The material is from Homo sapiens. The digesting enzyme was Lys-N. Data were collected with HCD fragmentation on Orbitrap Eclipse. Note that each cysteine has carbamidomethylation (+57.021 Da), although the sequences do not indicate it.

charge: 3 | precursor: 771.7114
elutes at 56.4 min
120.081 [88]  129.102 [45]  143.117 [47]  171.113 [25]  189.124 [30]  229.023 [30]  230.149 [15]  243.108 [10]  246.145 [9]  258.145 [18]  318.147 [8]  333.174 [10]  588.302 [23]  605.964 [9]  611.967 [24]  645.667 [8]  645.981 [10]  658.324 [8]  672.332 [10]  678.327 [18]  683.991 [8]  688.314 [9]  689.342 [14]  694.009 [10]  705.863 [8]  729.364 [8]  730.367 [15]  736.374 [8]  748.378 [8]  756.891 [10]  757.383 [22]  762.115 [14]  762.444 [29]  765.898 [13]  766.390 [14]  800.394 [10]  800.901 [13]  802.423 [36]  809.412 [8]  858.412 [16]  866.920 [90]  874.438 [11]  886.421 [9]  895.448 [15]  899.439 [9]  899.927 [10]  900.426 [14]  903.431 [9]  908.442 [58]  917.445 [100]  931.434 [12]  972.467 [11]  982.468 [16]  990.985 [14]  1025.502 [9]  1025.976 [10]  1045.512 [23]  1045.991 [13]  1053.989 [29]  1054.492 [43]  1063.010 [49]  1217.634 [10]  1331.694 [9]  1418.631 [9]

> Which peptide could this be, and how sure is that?
KTTQETIDKTANQASDTFSGIG
Confidence: 0.99

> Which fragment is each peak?
y2 +IG (189.124) | y3 +G (246.145) | y4 +S (333.174) | b2 +KT (230.149) | b5 +TQE (588.302) | b6 +T (689.342) | b7 +I (802.423) | b8 +D (917.445) | b11 +KTA (1217.634) | b12 +N (1331.694) | b13^2 +Q (730.367) | b14^2 +A (765.898) | b15^2 +S (809.412) | b16^2 +D (866.920) | b18^2 +TF (990.985) | b20^2 +SG (1063.010) | y2-18 (171.113) | b6-17 (672.332) | b8-18 (899.439) | b8-17 (900.426) | b14-18^2 (756.891) | b14-17^2 (757.383) | b15-18^2 (800.394) | b15-17^2 (800.901) | b16-17^2 (858.412) | b17-18^2 (908.442) | b18-17^2 (982.468) | b19-18^2 (1025.502) | b19-17^2 (1025.976) | b20-18^2 (1053.989) | b20-17^2 (1054.492) | int. NQ (243.108) | int. SGI (258.145) | immonium F (120.081)

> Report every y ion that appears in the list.
y2, y3 and y4.

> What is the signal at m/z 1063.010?
m/z 1063.010 is due to b20^2, that is, the first 20 residues (KTTQETIDKTANQASDTFSG), charge 2+.